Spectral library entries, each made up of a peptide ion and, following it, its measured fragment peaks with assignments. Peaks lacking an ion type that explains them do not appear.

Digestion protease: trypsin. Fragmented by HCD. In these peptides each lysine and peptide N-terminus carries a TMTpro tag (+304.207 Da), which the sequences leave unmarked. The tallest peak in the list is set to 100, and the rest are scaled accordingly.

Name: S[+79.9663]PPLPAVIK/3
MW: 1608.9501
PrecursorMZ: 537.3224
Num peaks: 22
141.101 20 internal PA-CO
169.096 56 internal PA
268.164 23 internal PAV
305.212 9 whole tag
381.247 4 internal LPAV
416.282 19 y5²⁺
451.317 100 y1
471.286 15 b2-H3PO4
472.210 13 b1
564.401 97 y2
569.263 3 b2
663.468 41 y3
666.313 4 b3
681.421 49 b4-H3PO4
734.505 18 y4
751.403 11 a4
779.397 72 b4
831.556 26 y5
849.510 7 b6-H3PO4
947.484 6 b6
948.578 3 b7-H3PO4
1046.554 3 b7
Assignment confidence: very high